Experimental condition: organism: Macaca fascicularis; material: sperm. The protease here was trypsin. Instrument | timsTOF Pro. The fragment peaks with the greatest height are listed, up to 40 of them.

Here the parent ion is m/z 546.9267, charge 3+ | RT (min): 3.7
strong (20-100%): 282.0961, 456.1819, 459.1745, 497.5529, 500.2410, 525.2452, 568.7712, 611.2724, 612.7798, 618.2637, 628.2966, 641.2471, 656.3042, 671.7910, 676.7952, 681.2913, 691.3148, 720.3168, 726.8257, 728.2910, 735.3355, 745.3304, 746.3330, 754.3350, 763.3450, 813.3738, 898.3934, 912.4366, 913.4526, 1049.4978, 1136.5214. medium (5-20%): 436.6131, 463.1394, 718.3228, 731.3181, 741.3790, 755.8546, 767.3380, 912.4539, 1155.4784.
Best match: LGSASSSHGNIQESHK, very strong
Modifications: none; Chemical formula: C66H107N23O26; Error: -10.7 ppm; Matched intensity: 37%; Cleavages seen: 8 of 15; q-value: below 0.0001; Observed mass: 1637.758 Da
Fragment annotation:
y15^2	763.3450
y13^2	691.3148
y5	628.2966
y9^2	525.2452
y15-18^2	754.3350
y9	1049.4978
b10	898.3934
y10^2	568.7712
y5-17	611.2724
y10	1136.5214
y4	500.2410
y8	912.4539
y6	741.3790